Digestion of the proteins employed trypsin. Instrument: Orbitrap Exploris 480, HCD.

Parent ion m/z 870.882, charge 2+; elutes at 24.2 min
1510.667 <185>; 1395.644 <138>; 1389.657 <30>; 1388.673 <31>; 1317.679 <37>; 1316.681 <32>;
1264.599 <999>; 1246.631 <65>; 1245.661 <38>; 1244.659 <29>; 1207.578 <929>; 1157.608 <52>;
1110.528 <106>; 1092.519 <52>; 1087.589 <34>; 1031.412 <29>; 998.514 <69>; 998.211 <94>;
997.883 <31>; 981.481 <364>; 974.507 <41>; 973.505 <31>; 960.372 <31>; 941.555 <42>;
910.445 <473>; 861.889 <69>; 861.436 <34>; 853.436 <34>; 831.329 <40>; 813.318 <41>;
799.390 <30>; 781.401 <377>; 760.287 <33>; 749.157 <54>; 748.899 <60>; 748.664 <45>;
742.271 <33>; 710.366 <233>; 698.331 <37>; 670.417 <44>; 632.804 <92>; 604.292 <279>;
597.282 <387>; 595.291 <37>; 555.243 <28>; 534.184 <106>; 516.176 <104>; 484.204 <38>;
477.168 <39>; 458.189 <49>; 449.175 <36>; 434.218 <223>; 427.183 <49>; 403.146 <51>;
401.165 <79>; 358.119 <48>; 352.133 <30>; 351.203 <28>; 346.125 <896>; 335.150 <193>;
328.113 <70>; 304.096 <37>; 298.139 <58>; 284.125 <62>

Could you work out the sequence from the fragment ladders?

Precursor (2+) at m/z 870.882: neutral mass 1739.749 Da.

y-ion series, C-terminus onward, starting at 19.018 (water plus a proton):
y2 335.150: +316.132 = a mass that would fit C(+57.02) + R
y3 434.218: +99.068 = V
y4 597.282: +163.064 = Y
y5 710.366: +113.084 = L/I
y6 781.401: +71.035 = A
y7 910.445: +129.044 = E
y8 981.481: +71.036 = A
y9 1110.528: +129.047 = E
y10 1207.578: +97.050 = P
y11 1264.599: +57.021 = G
y12 1395.644: +131.045 = M
y13 1510.667: +115.023 = D
Remainder from the last y ion to MH+: 230.09 = a mass that would fit E + T, or M + V

Take a proton (1.007) as the start and read the b series from the N-terminus:
b? 346.125: +345.118 = a gap, not read here
b? 477.168: +131.043 = M
b? 534.184: +57.016 = G
b? 760.287: +226.103 = a mass that would fit E + P
b? 831.329: +71.042 = A
b? 960.372: +129.043 = E

Putting the steps together: [gap 230.09]DMGPEAEALYV[gap 316.132]. This is not a full sequence. Leu and Ile weigh the same, so both are written L.

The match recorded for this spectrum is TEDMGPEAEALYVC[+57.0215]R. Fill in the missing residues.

Gap 230.09 -> TE (230.090)
Gap 316.132 -> C[+57.0215]R (316.132)
Peptide mass: 1739.749 Da (calculated).

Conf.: 99%
Peak labels:
- y11, 1264.599
- y10, 1207.578
- b3, 346.125
- y7, 910.445
- y4, 597.282
- y6, 781.401
- y8, 981.481
- y10++, 604.292
- y5, 710.366
- y3, 434.218
- y2, 335.150
- y13, 1510.667
- y12, 1395.644
- b5, 534.184
- y9, 1110.528
- b5-H2O, 516.176
- y11++, 632.804
- int. EAEA, 401.165
- b3-H2O, 328.113
- int. GPE, 284.125
- int. PEA, 298.139
- y9-H2O, 1092.519
- int. PEAE, 427.183
- b8, 831.329
- b4, 477.168
- int. DMG, 304.096
- y10-H2O++, 595.291
- y12++, 698.331
- b7-H2O, 742.271
- b7, 760.287
- b9, 960.372